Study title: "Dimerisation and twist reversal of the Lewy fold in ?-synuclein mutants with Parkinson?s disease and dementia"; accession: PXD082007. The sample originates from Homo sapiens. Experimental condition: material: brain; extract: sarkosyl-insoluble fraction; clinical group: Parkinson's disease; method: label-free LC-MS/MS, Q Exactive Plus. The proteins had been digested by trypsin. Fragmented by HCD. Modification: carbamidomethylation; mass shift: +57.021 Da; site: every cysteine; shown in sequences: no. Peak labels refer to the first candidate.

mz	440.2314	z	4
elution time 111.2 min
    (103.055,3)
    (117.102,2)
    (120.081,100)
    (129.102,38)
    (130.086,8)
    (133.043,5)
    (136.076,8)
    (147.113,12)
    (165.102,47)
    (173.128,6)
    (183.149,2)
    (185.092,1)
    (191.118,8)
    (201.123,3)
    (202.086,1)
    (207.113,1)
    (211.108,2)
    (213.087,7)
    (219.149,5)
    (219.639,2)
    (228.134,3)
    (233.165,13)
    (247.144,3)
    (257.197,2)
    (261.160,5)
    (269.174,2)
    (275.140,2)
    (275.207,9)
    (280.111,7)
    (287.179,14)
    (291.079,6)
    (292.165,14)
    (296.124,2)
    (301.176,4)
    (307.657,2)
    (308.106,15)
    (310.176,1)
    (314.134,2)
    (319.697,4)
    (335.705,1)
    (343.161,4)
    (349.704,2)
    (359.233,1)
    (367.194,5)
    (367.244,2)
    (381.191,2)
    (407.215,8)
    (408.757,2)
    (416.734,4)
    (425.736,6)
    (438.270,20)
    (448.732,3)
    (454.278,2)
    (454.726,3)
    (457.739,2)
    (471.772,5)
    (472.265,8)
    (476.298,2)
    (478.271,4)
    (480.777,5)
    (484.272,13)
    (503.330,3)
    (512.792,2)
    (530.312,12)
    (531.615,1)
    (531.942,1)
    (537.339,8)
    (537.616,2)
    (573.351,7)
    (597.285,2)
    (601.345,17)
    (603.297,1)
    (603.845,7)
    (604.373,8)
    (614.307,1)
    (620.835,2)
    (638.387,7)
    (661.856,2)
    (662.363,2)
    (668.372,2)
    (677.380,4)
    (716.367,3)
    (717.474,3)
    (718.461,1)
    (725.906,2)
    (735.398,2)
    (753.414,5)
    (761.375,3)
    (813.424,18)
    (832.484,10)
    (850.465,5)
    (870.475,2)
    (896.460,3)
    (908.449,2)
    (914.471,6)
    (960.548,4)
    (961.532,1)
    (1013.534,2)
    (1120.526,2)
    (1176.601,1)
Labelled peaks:
y1+	147.113
y2+	275.207
y3+	438.270
y3++	219.639
y4+	537.339
y4++	269.174
y5+	638.387
y5++	319.697
y6+	753.414
y7+	850.465
y7++	425.736
y10++	620.835
y11++	677.380
y12++	725.906
y12+++	484.272
y13+++	537.616
b2+	308.106
b6+	761.375
b6++	381.191
b7+	908.449
b7++	454.726
b9+	1120.526
y1-H2O+	129.102
y1-NH3+	130.086
y2-H2O+	257.197
y6-H2O+	735.398
y7-H2O++	416.734
y11-H2O++	668.372
a2+	280.111
internal TV-CO	173.128
internal PD-CO	185.092
internal TV	201.123
internal PD	213.087
internal YK	292.165
internal PDT-H2O	296.124
internal PDT	314.134
internal PLR	367.244
internal PLRS	454.278
internal PLRSF	601.345
imm. F	120.081
imm. C(cam)	133.043
imm. Y	136.076
Candidates:
* FCPLRSFPDTVYKK | 99%
Modified residues: only the fixed ones
Theoretical neutral mass: 1756.8971 Da
Bonds covered: 12 of 13
Taxon: Homo sapiens
Precursor neutral mass: 1756.896 Da
Order taken from the database: R5-S6